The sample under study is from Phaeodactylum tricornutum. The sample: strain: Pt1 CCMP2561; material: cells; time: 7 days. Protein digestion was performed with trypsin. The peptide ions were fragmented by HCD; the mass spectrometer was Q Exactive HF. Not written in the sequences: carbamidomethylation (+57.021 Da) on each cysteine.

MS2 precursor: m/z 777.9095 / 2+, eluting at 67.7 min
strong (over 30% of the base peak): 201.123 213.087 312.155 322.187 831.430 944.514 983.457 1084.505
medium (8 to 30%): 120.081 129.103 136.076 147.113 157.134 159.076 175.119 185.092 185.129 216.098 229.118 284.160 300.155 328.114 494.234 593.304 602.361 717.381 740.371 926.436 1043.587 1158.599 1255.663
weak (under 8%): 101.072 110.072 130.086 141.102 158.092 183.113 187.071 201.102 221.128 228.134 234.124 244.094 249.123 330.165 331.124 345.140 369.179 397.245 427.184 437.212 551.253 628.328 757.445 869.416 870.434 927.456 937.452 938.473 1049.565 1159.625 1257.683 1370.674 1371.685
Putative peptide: LADPDVINDSNLLR
Confidence: 99%
Modifications: none; Calculated monoisotopic mass: 1553.8049 Da; Protein's organism: Phaeodactylum tricornutum; Observed mass: 1553.804 Da; Order not fixed by the main ion series: L1-A2, S10-L13
Labelled peaks:
157.134	a2
158.092	y1-NH3
175.119	y1
185.129	b2
300.155	b3
312.155	int(PDV)
328.114	int(DPD)
427.184	int(DPDV)
602.361	y5
628.328	y11 2+
717.381	y6
831.430	y7
944.514	y8
1043.587	y9
1158.599	y10
1255.663	y11
1370.674	y12
1371.685	y12 isotope